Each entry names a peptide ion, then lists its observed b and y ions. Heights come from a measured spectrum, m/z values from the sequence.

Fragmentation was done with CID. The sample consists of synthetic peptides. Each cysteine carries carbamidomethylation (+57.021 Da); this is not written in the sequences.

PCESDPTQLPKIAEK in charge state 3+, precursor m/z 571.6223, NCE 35
174.100 Th, 0.001 (y3^2+)
258.091 Th, 0.152 (b2)
276.155 Th, 0.015 (y2)
343.216 Th, 0.090 (y6^2+)
347.193 Th, 0.035 (y3)
387.133 Th, 0.088 (b3)
399.758 Th, 0.025 (y7^2+)
460.277 Th, 0.045 (y4)
463.787 Th, 0.053 (y8^2+)
474.165 Th, 0.052 (b4)
562.837 Th, 1.000 (y10^2+)
588.372 Th, 0.024 (y5)
589.192 Th, 0.741 (b5)
620.351 Th, 0.047 (y11^2+)
627.295 Th, 0.006 (b11^2+)
663.867 Th, 0.204 (y12^2+)
683.837 Th, 0.022 (b12^2+)
685.424 Th, 0.544 (y6)
686.245 Th, 0.254 (b6)
719.356 Th, 0.192 (b13^2+)
728.388 Th, 0.479 (y13^2+)
783.877 Th, 0.082 (b14^2+)
787.293 Th, 0.052 (b7)
798.508 Th, 0.149 (y7)
808.403 Th, 0.391 (y14^2+)
915.351 Th, 0.143 (b8)
926.567 Th, 0.063 (y8)
1027.615 Th, 0.008 (y9)
1028.435 Th, 0.069 (b9)
1124.667 Th, 0.030 (y10)
1125.488 Th, 0.018 (b10)
1239.694 Th, 0.003 (y11)
1253.583 Th, 0.003 (b11)
1326.726 Th, 0.002 (y12)

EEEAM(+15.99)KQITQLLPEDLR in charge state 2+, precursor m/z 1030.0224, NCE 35
288.203 Th, 0.071 (y2)
388.135 Th, 0.008 (b3)
403.230 Th, 0.050 (y3)
459.172 Th, 0.014 (b4)
488.226 Th, 0.004 (b8^2+)
492.280 Th, 0.003 (y8^2+)
532.273 Th, 0.009 (y4)
538.750 Th, 0.003 (b9^2+)
599.346 Th, 0.019 (y10^2+)
602.779 Th, 0.006 (b10^2+)
606.208 Th, 0.019 (b5)
629.325 Th, 1.000 (y5)
659.321 Th, 0.006 (b11^2+)
663.375 Th, 0.005 (y11^2+)
727.422 Th, 0.032 (y12^2+)
734.303 Th, 0.024 (b6)
742.409 Th, 0.370 (y6)
764.390 Th, 0.002 (b13^2+)
800.940 Th, 0.037 (y13^2+)
836.459 Th, 0.097 (y14^2+)
855.493 Th, 0.159 (y7)
862.361 Th, 0.038 (b7)
886.425 Th, 0.004 (b15^2+)
900.980 Th, 0.075 (y15^2+)
942.967 Th, 0.007 (b16^2+)
965.501 Th, 0.138 (y16^2+)
975.445 Th, 0.091 (b8)
983.552 Th, 0.117 (y8)
1076.493 Th, 0.026 (b9)
1084.600 Th, 0.352 (y9)
1197.684 Th, 0.192 (y10)
1204.551 Th, 0.028 (b10)
1317.635 Th, 0.096 (b11)
1325.742 Th, 0.253 (y11)
1430.720 Th, 0.301 (b12)
1453.837 Th, 0.090 (y12)
1527.772 Th, 0.009 (b13)
1600.873 Th, 0.012 (y13)
1656.815 Th, 0.020 (b14)
1671.910 Th, 0.002 (y14)
1771.842 Th, 0.233 (b15)
1800.952 Th, 0.002 (y15)
1884.926 Th, 0.019 (b16)

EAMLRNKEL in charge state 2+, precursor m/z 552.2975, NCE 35
201.087 Th, 0.038 (b2)
252.145 Th, 0.001 (y4^2+)
261.145 Th, 0.023 (y2)
301.160 Th, 0.001 (b5^2+)
330.195 Th, 0.005 (y5^2+)
332.127 Th, 0.033 (b3)
358.181 Th, 0.002 (b6^2+)
386.737 Th, 0.058 (y6^2+)
389.239 Th, 0.023 (y3)
422.229 Th, 0.069 (b7^2+)
445.212 Th, 0.007 (b4)
452.258 Th, 0.185 (y7^2+)
486.750 Th, 1.000 (b8^2+)
487.776 Th, 0.176 (y8^2+)
503.282 Th, 0.037 (y4)
601.313 Th, 0.051 (b5)
659.383 Th, 0.130 (y5)
715.356 Th, 0.062 (b6)
772.468 Th, 0.132 (y6)
843.451 Th, 0.258 (b7)
903.508 Th, 0.073 (y7)
972.493 Th, 0.011 (b8)
974.545 Th, 0.003 (y8)

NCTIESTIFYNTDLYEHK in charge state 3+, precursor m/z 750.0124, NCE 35
275.081 Th, 1.000 (b2)
284.172 Th, 0.046 (y2)
345.184 Th, 0.034 (y5^2+)
376.129 Th, 0.219 (b3)
413.214 Th, 0.166 (y3)
453.222 Th, 0.093 (y7^2+)
489.213 Th, 0.131 (b4)
510.243 Th, 0.071 (y8^2+)
576.278 Th, 0.174 (y4)
591.775 Th, 0.122 (y9^2+)
618.255 Th, 0.157 (b5)
665.309 Th, 0.729 (y10^2+)
689.362 Th, 0.164 (y5)
705.287 Th, 0.140 (b6)
804.389 Th, 0.100 (y6)
905.436 Th, 0.140 (y7)
919.419 Th, 0.226 (b8)
1019.479 Th, 0.187 (y8)
1051.462 Th, 0.027 (b17^2+)
1066.487 Th, 0.073 (b9)
1067.494 Th, 0.213 (y17^2+)
1182.543 Th, 0.219 (y9)
1229.551 Th, 0.017 (b10)
1329.611 Th, 0.184 (y10)
1343.594 Th, 0.014 (b11)
1442.695 Th, 0.057 (y11)
1444.641 Th, 0.018 (b12)
1543.743 Th, 0.025 (y12)

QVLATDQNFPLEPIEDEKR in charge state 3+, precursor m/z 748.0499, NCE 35
228.134 Th, 0.019 (b2)
274.145 Th, 0.005 (y4^2+)
303.214 Th, 0.069 (y2)
338.667 Th, 0.011 (y5^2+)
341.218 Th, 0.044 (b3)
395.209 Th, 0.076 (y6^2+)
412.255 Th, 0.014 (b4)
432.257 Th, 0.040 (y3)
443.735 Th, 0.391 (y7^2+)
508.256 Th, 0.066 (y8^2+)
513.303 Th, 0.011 (b5)
547.283 Th, 0.043 (y4)
564.798 Th, 0.016 (y9^2+)
613.325 Th, 0.438 (y10^2+)
628.330 Th, 0.012 (b6)
676.326 Th, 0.065 (y5)
686.859 Th, 0.195 (y11^2+)
756.389 Th, 0.006 (b7)
789.410 Th, 0.032 (y6)
807.910 Th, 0.274 (y13^2+)
865.423 Th, 0.517 (y14^2+)
870.432 Th, 0.024 (b8)
886.463 Th, 0.414 (y7)
915.947 Th, 0.992 (y15^2+)
951.466 Th, 0.568 (y16^2+)
1008.008 Th, 1.000 (y17^2+)
1015.505 Th, 0.078 (y8)
1017.500 Th, 0.037 (b9)
1034.515 Th, 0.016 (b18^2+)
1057.542 Th, 0.026 (y18^2+)
1114.553 Th, 0.005 (b10)
1128.589 Th, 0.033 (y9)
1225.642 Th, 0.175 (y10)
1227.637 Th, 0.037 (b11)
1356.679 Th, 0.016 (b12)
1372.711 Th, 0.003 (y11)

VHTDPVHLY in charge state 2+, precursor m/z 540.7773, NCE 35
182.081 Th, 0.085 (y1)
227.108 Th, 0.002 (b4^2+)
237.135 Th, 0.751 (b2)
266.150 Th, 0.001 (y4^2+)
295.165 Th, 0.192 (y2)
325.169 Th, 0.001 (b6^2+)
338.182 Th, 0.109 (b3)
393.698 Th, 0.754 (b7^2+)
432.224 Th, 0.180 (y3)
450.240 Th, 0.729 (b8^2+)
453.209 Th, 0.383 (b4)
491.243 Th, 0.502 (y8^2+)
550.262 Th, 0.051 (b5)
628.345 Th, 0.568 (y5)
649.330 Th, 0.180 (b6)
743.372 Th, 0.158 (y6)
786.389 Th, 0.206 (b7)
844.420 Th, 1.000 (y7)
899.473 Th, 0.097 (b8)
981.479 Th, 0.006 (y8)

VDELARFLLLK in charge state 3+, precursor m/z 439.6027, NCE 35
147.113 Th, 0.003 (y1)
187.144 Th, 0.033 (y3^2+)
215.103 Th, 0.076 (b2)
243.686 Th, 0.001 (y4^2+)
260.197 Th, 0.003 (y2)
317.220 Th, 0.001 (y5^2+)
342.687 Th, 0.007 (b6^2+)
344.145 Th, 0.014 (b3)
373.281 Th, 0.014 (y3)
395.271 Th, 0.014 (y6^2+)
416.222 Th, 0.002 (b7^2+)
430.789 Th, 0.057 (y7^2+)
457.229 Th, 0.004 (b4)
472.764 Th, 0.003 (b8^2+)
486.365 Th, 0.004 (y4)
487.331 Th, 0.097 (y8^2+)
528.266 Th, 0.001 (b5)
529.306 Th, 0.006 (b9^2+)
551.853 Th, 0.781 (y9^2+)
609.366 Th, 1.000 (y10^2+)
633.433 Th, 0.008 (y5)
684.367 Th, 0.002 (b6)
789.535 Th, 0.001 (y6)
831.436 Th, 0.001 (b7)
860.572 Th, 0.001 (y7)
944.520 Th, 0.001 (b8)
973.656 Th, 0.001 (y8)
1057.604 Th, 0.003 (b9)

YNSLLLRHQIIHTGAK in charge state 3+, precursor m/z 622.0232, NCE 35
218.150 Th, 0.006 (y2)
257.143 Th, 0.011 (y5^2+)
275.171 Th, 0.016 (y3)
278.114 Th, 0.078 (b2)
365.146 Th, 0.058 (b3)
370.227 Th, 0.009 (y7^2+)
376.219 Th, 0.032 (y4)
434.256 Th, 0.037 (y8^2+)
478.230 Th, 0.052 (b4)
499.283 Th, 0.061 (b8^2+)
502.785 Th, 0.041 (y9^2+)
513.278 Th, 0.067 (y5)
563.312 Th, 0.253 (b9^2+)
580.836 Th, 0.209 (y10^2+)
591.314 Th, 0.086 (b5)
626.362 Th, 0.026 (y6)
637.378 Th, 0.258 (y11^2+)
676.396 Th, 0.053 (b11^2+)
693.920 Th, 0.410 (y12^2+)
704.398 Th, 0.027 (b6)
739.446 Th, 0.129 (y7)
744.925 Th, 0.115 (b12^2+)
750.462 Th, 0.318 (y13^2+)
793.978 Th, 1.000 (y14^2+)
795.449 Th, 0.158 (b13^2+)
823.960 Th, 0.035 (b14^2+)
851.000 Th, 0.134 (y15^2+)
859.478 Th, 0.335 (b15^2+)
860.499 Th, 0.115 (b7)
867.505 Th, 0.484 (y8)
997.558 Th, 0.079 (b8)
1004.564 Th, 0.010 (y9)
1125.616 Th, 0.004 (b9)
1160.665 Th, 0.002 (y10)
1238.700 Th, 0.003 (b10)
1351.784 Th, 0.004 (b11)
1589.891 Th, 0.002 (b13)

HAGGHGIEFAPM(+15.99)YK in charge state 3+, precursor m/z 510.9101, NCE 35
147.113 Th, 0.001 (y1)
162.077 Th, 0.001 (b4^2+)
209.103 Th, 0.098 (b2)
229.109 Th, 0.001 (y3^2+)
230.606 Th, 0.252 (b5^2+)
259.117 Th, 0.457 (b6^2+)
266.125 Th, 0.005 (b3)
277.636 Th, 0.024 (y4^2+)
310.176 Th, 0.031 (y2)
313.154 Th, 0.014 (y5^2+)
315.659 Th, 0.465 (b7^2+)
323.146 Th, 0.054 (b4)
380.180 Th, 1.000 (b8^2+)
386.689 Th, 0.017 (y6^2+)
451.210 Th, 0.021 (y7^2+)
453.714 Th, 0.536 (b9^2+)
457.212 Th, 0.020 (y3)
460.205 Th, 0.230 (b5)
517.227 Th, 0.187 (b6)
536.263 Th, 0.031 (y9^2+)
537.759 Th, 0.024 (b11^2+)
554.264 Th, 0.617 (y4)
604.792 Th, 0.026 (y10^2+)
611.277 Th, 0.096 (b12^2+)
625.301 Th, 0.294 (y5)
630.311 Th, 0.145 (b7)
633.303 Th, 0.011 (y11^2+)
661.814 Th, 0.280 (y12^2+)
692.809 Th, 0.041 (b13^2+)
697.332 Th, 0.305 (y13^2+)
759.353 Th, 0.051 (b8)
772.370 Th, 0.583 (y6)
901.412 Th, 0.534 (y7)
906.422 Th, 0.011 (b9)
977.459 Th, 0.044 (b10)
1014.496 Th, 0.030 (y8)
1071.518 Th, 0.045 (y9)
1074.512 Th, 0.001 (b11)
1265.598 Th, 0.001 (y11)